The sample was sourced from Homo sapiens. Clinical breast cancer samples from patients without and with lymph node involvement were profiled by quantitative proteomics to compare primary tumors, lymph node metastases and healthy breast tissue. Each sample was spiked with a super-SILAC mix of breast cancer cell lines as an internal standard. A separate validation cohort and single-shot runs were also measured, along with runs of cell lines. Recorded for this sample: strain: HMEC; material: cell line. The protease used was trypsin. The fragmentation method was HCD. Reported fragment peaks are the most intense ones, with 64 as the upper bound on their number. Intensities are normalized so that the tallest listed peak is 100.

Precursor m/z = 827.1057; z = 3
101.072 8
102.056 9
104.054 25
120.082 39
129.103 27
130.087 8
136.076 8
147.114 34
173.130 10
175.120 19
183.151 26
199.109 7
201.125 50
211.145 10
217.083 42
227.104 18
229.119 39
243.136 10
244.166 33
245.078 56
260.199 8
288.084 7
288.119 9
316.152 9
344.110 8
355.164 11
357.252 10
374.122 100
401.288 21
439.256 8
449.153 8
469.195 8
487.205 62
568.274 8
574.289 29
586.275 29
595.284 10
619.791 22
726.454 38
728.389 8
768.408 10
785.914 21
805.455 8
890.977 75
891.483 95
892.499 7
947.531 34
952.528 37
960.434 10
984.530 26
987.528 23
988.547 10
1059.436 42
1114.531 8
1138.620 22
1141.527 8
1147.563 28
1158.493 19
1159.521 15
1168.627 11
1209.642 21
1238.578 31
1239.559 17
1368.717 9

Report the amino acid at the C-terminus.
It is lysine (K).

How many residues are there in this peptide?
22 residues.

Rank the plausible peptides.
DEELVLPIN(+0.98)SSLSVTLHQDQLK
Probability: 0.98

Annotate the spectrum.
147.114,y(1)+ +K
260.199,y(2)+ +L
768.408,y(6)+
1168.627,y(10)+
728.389,y(13)++ +SSL
785.914,y(14)++ +N(+0.98)
890.977,y(16)++ +PI
947.531,y(17)++ +L
245.078,b(2)+ +DE
374.122,b(3)+ +E
487.205,b(4)+ +L
586.275,b(5)+ +V
129.103,y(1)-H2O+
130.087,y(1)-NH3+
243.136,y(4)-H2O++
988.547,y(18)-NH3++
469.195,b(4)-H2O+
568.274,b(5)-H2O+
891.483,b(8)-H2O+
217.083,a(2)+
173.130,int(SL-CO)
183.151,int(LP-CO)
201.125,int(SL)
211.145,int(LP)
229.119,int(IN(+0.98))
316.152,int(IN(+0.98)S)
439.256,int(LPIN(+0.98))
101.072,imm(Q)
102.056,imm(E)

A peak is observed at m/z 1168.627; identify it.
Assignment for m/z 1168.627: y(10)+, i.e. the last 10 residues (SVTLHQDQLK), charge 1+.

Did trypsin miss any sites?
Count: 0.

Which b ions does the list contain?
b2, b3, b4 and b5.

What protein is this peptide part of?
Diphosphomevalonate decarboxylase (MVD, P53602), residues 28 to 49.